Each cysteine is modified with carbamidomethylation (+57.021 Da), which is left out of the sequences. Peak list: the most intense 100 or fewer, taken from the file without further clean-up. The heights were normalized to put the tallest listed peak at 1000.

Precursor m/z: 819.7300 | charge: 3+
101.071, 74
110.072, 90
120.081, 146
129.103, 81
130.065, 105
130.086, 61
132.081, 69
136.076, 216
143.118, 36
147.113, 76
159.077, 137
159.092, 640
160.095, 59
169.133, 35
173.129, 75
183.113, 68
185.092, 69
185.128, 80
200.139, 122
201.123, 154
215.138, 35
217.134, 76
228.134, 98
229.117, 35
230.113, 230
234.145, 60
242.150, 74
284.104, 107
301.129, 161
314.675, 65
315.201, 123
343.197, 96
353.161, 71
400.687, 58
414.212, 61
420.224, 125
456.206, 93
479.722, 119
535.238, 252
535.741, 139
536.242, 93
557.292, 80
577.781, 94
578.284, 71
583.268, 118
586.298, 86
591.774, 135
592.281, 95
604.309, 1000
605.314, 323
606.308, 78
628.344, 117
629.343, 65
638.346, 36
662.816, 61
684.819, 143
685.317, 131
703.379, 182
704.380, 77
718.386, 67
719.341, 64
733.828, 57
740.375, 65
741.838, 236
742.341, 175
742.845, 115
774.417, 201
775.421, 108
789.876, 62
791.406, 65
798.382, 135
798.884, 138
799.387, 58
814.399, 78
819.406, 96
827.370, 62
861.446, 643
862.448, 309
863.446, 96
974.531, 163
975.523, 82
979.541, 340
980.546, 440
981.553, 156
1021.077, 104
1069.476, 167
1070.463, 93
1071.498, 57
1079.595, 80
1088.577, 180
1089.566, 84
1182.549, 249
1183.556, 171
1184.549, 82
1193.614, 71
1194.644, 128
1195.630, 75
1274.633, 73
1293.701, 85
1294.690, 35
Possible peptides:
1. TGPFAEHSNQLWNISAVPSWSK as its M+1 isotope, strong, 90%
Modifications: none
Calculated monoisotopic mass: 2455.1921 Da
Matched intensity: 64%
Bond coverage: 13 of 21
Source protein: Serine/threonine-protein phosphatase 2A activator (PTPA, Q15257)
Location: 300-321
Species: Homo sapiens
Precursor neutral mass: 2456.168 Da (M+1 peak)
Order taken from the database: T1-G2, P3-S8, N9-Q10, P18-S19
Peak labels:
m/z 147.11: y1+
m/z 234.15: y2+
m/z 420.22: y3+
m/z 604.31: y5+
m/z 703.38: y6+
m/z 774.42: y7+
m/z 861.45: y8+
m/z 974.53: y9+
m/z 1088.58: y10+
m/z 159.08: b2+
m/z 827.37: b8+
m/z 1069.48: b10+
m/z 535.24: b10++
m/z 1182.55: b11+
m/z 591.77: b11++
m/z 684.82: b12++
m/z 741.84: b13++
m/z 798.38: b14++
m/z 129.10: y1-H2O+
m/z 130.09: y1-NH3+
m/z 586.30: y5-H2O+
m/z 583.27: b11-NH3++
m/z 789.88: b14-NH3++
m/z 228.13: a3+
m/z 819.41: parent+++
m/z 173.13: int. IS-CO
m/z 183.11: int. IS-H2O
m/z 185.09: int. PS
m/z 201.12: int. IS
m/z 242.15: int. QL
m/z 301.13: int. WN
m/z 414.21: int. LWN
m/z 101.07: Q immonium
m/z 110.07: H immonium
m/z 120.08: F immonium
m/z 159.09: W immonium
m/z 160.10: W immonium isotope
m/z 535.74: b10++ isotope
m/z 536.24: b10++ 2nd isotope
m/z 605.31: y5+ isotope
m/z 685.32: b12++ isotope
m/z 704.38: y6+ isotope
m/z 742.34: b13++ isotope
m/z 742.85: b13++ 2nd isotope
m/z 775.42: y7+ isotope
m/z 798.88: b14++ isotope
m/z 799.39: b14++ 2nd isotope
m/z 862.45: y8+ isotope
m/z 863.45: y8+ 2nd isotope
m/z 1183.56: b11+ isotope
m/z 1184.55: b11+ 2nd isotope

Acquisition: The sample material stems from Homo sapiens. Sample details: material: prostate tissue, FFPE radical prostatectomy; method: Super-SILAC spike-in standard, Q Exactive; extract: whole cell protein extract, FASP digest, SAX fractionation. The enzyme used for digestion was trypsin. Fragmentation | HCD.